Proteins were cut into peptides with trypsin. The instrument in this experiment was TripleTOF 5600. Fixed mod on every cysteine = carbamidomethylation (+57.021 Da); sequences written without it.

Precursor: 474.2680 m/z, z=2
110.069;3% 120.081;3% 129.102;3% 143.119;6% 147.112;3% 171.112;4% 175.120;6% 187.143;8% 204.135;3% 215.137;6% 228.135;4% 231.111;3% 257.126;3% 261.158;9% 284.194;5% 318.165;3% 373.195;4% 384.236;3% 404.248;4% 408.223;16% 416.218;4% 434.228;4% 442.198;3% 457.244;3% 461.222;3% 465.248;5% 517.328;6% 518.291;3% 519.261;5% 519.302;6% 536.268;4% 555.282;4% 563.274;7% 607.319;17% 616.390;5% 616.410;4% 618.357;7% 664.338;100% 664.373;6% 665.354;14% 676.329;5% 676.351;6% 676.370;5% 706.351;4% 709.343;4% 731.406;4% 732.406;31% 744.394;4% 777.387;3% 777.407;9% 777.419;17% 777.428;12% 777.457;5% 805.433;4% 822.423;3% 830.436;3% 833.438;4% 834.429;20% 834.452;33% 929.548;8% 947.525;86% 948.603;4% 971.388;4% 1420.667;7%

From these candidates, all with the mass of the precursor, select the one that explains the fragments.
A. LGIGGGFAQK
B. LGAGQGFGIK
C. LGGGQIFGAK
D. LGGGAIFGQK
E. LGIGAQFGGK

Answer: E
The counts of b and y ions that match are 7 for A, 5 for B, 5 for C, 5 for D and 11 for E.

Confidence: firm
Labelled peaks: 120.081 (imm F) | 129.102 (y1-H2O) | 143.119 (a2) | 147.112 (y1) | 171.112 (b2) | 204.135 (y2) | 228.135 (int GIG) | 257.126 (int GAQ) | 261.158 (y3) | 284.194 (b3) | 408.223 (y4) | 519.261 (y5-NH3) | 607.319 (y6) | 664.338 (y7) | 744.394 (b8) | 777.428 (y8) | 834.452 (y9) | 947.525 (parent)